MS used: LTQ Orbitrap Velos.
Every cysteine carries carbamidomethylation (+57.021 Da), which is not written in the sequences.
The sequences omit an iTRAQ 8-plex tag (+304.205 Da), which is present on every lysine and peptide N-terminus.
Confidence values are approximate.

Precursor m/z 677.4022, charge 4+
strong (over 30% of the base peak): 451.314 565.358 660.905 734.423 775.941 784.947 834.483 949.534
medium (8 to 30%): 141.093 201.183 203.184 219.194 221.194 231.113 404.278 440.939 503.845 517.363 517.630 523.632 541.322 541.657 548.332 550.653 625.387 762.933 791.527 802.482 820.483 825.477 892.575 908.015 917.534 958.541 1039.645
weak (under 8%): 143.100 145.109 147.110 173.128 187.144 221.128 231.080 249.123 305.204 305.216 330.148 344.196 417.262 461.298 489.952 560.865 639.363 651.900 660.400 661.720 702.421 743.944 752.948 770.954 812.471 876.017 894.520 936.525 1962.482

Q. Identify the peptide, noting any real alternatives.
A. VIGKNEAM(+15.99)TVFTLLNK (99%)

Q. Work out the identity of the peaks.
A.
ion	m/z
y2+	565.358
b12-H2O++	949.534
b9++	784.947
b9-H2O++	775.941
b7++	660.905
y1+	451.314
b10++	834.483
b8++	734.423
b11++	908.015
b6++	625.387
b1+	404.278
y6+	1039.645
b12++	958.541
y4+	791.527
y5+	892.575
b4++	503.845
b10-H2O++	825.477
b2+	517.363
y2-NH3+	548.332
FT-H2O internal	231.113
b5++	560.865
FT internal	249.123
tag ion	305.216
FT-CO internal	221.128
b7-H2O++	651.900

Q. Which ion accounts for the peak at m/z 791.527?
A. m/z 791.527 = y4+; the last 4 residues (LLNK), charge 1+.

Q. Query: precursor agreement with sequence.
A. m/z (calc) = 677.4052; error = -4.5 ppm.

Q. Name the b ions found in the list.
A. b1, b2, b4, b5, b6, b7, b8, b9, b10, b11 and b12.